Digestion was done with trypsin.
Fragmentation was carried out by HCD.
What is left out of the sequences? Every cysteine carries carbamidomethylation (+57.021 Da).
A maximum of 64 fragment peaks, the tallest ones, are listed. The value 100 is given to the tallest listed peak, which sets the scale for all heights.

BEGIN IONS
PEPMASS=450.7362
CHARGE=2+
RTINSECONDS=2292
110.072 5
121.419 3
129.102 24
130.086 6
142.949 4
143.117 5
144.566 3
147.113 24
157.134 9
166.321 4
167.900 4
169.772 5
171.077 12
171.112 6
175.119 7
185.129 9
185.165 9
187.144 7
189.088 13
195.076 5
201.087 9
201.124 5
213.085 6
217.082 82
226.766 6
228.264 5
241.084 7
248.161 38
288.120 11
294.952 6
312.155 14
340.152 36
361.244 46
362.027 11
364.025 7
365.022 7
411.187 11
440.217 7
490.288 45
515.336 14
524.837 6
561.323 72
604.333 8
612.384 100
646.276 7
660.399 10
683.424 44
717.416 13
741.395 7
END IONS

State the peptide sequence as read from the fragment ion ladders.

The precursor's neutral mass is 899.458 Da, given m/z 450.7362 and charge 2+.

y ions: C-terminus first, starting mass water plus a proton (19.018):
y1 147.113: +128.095 = K
y2 248.161: +101.048 = T
y3 361.244: +113.083 = L/I
y4 490.288: +129.044 = E
y5 561.323: +71.035 = A
y6 660.399: +99.076 = V
From the last y ion to the intact peptide (MH+): 240.07 = a gap, left open

For the b series, read from the N-terminus and start from a proton (1.007):
b? 241.084: +240.077 = a gap, left open
b? 340.152: +99.068 = V
b? 411.187: +71.035 = A

From these steps alone: {240.077}VAELTK. L = Leu or Ile.

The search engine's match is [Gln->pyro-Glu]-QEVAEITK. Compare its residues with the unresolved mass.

The gap of 240.077 is [Gln->pyro-Glu]-QE, calculated 240.075.
Peptide mass: 899.460 Da (calculated).

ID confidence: 99%
Ion assignments:
129.102: y1-H2O
130.086: y1-NH3
147.113: y1
213.085: a2
241.084: b2
248.161: y2
312.155: a3
340.152: b3
361.244: y3
411.187: b4
490.288: y4
561.323: y5
660.399: y6